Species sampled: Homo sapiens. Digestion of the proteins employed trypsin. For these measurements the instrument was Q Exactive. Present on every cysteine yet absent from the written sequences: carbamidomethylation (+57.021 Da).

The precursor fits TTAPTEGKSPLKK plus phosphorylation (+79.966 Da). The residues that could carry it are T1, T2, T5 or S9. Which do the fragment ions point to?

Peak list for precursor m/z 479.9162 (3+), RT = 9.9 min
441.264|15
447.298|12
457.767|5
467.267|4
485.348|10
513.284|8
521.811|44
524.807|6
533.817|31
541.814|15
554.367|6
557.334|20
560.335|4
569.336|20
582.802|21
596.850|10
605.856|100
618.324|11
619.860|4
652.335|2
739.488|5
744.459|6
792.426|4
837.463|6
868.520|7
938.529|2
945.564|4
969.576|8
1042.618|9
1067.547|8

The residue carrying it is S9: TTAPTEGKS(+79.97)PLKK. y5 at 652.335 and y7 at 837.463 can be matched with the modification on S9, but not with it on T5. There is a fit between y10(2+) at 582.802, y11(2+) at 618.324 and y9 at 1067.547 and S9, and none between y10(2+) at 582.802, y11(2+) at 618.324 and y9 at 1067.547 and T2. What is seen for y10(2+) at 582.802, y11(2+) at 618.324 and y9 at 1067.547 fits S9 and does not fit T1.

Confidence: 0.99
Peak identities:
485.348: y4
652.335: y5
837.463: y7
1067.547: y9
582.802: y10(2+)
618.324: y11(2+)
554.367: y5-H3PO4
739.488: y7-H3PO4
868.520: y8-H3PO4
969.576: y9-H3PO4
533.817: y10-H3PO4(2+)
569.336: y11-H3PO4(2+)
619.860: y12-H3PO4(2+)